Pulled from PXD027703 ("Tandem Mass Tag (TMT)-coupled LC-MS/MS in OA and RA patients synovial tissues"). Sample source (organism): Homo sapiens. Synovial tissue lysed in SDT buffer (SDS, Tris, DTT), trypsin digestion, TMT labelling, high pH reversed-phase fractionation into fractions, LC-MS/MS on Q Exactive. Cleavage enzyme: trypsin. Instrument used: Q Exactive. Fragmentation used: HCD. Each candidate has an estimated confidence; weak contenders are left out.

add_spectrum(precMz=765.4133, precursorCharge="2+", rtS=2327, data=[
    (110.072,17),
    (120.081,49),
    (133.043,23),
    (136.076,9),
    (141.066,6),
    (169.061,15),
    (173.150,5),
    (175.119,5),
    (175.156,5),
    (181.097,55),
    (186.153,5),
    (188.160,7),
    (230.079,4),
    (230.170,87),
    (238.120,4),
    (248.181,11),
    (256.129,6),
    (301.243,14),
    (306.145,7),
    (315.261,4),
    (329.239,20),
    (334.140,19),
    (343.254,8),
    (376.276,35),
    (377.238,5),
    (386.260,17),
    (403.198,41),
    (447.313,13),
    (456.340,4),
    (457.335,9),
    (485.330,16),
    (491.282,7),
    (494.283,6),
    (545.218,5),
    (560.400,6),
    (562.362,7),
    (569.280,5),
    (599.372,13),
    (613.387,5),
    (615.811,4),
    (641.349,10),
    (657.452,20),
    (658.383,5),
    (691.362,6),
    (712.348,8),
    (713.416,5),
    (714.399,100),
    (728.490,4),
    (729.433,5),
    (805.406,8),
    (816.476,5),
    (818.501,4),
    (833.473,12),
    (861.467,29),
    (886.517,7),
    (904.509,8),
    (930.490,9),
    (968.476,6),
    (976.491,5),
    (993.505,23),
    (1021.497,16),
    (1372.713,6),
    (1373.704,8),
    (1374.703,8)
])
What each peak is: y1 376.276, b1 377.238, b2 491.282, b4 691.362, b5 805.406, b6 968.476, Imm-F 120.081, Imm-Y 136.076, tag ion 230.170
Peptide candidates:
1. (+229.16)-FNAENYWK(+229.16) (0.90)
Molecular formula: C67[13C]8H106N14[15N]2O18
Mass error: +2.6 ppm
Matched intensity: 24%
Bonds covered: 6 of 7
Source protein: Aldehyde oxidase (AOX1, Q06278)
Location: 996-1003
Protein's organism: Homo sapiens
Neutral mass: 1528.812 Da